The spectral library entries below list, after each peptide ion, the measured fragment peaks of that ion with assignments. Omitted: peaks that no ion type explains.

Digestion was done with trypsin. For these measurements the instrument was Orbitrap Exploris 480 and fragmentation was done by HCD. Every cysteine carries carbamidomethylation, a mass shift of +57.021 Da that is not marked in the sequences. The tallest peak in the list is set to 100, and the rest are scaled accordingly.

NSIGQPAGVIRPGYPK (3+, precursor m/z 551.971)
101.071 ... 12 "imm. Q"
129.066 ... 8 "int AG"
129.102 ... 22 "y1-H2O+"
130.086 ... 5 "y1-NH3+"
136.075 ... 5 "imm. Y"
141.102 ... 5 "int PA-CO"
147.113 ... 12 "y1+"
169.097 ... 6 "int PA"
173.128 ... 11 "int SI-CO"
174.087 ... 22 "a2+"
184.071 ... 7 "b2-H2O+"
186.087 ... 15 "int GQ"
201.123 ... 7 "int SI"
202.082 ... 29 "b2+"
244.165 ... 18 "y2+"
297.155 ... 13 "b3-H2O+"
298.137 ... 5 "b3-NH3+"
315.166 ... 11 "b3+"
355.159 ... 7 "b4-NH3+"
561.302 ... 5 "y5+"
577.837 ... 100 "y11++"
633.356 ... 11 "y12-NH3++"
661.862 ... 5 "y13-NH3++"
670.377 ... 23 "y13++"
726.918 ... 8 "y14++"
830.487 ... 11 "y7+"
986.578 ... 19 "y9+"
1057.611 ... 11 "y10+"
1154.666 ... 37 "y11+"
Confidence in the match: secure

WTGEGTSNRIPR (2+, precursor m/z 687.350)
159.091 ... 44 "imm. W"
175.119 ... 36 "y1+"
255.144 ... 16 "y2-NH3+"
272.171 ... 30 "y2+"
288.134 ... 17 "b2+"
450.754 ... 77 "y8++"
543.788 ... 17 "y10++"
594.311 ... 16 "y11++"
678.349 ... 100 "prec-H2O++"
883.475 ... 19 "y8-NH3+"
989.441 ... 15 "b9+"
1069.538 ... 39 "y10-NH3+"
1086.556 ... 14 "y10+"
1102.525 ... 19 "b10+"
1170.581 ... 21 "y11-NH3+"
Confidence in the match: secure

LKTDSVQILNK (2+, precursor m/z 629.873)
129.102 ... 100 "y1-H2O+"
130.087 ... 4 "y1-NH3+"
147.113 ... 10 "y1+"
242.186 ... 14 "b2+"
244.131 ... 3 "y2-NH3+"
261.155 ... 9 "y2+"
343.237 ... 3 "b3+"
374.239 ... 5 "y3+"
487.323 ... 3 "y4+"
573.330 ... 13 "y10++"
621.359 ... 6 "prec-NH3++"
772.421 ... 3 "b7+"
885.504 ... 4 "b8+"
999.550 ... 5 "y9-H2O+"
1017.555 ... 39 "y9+"
Confidence in the match: secure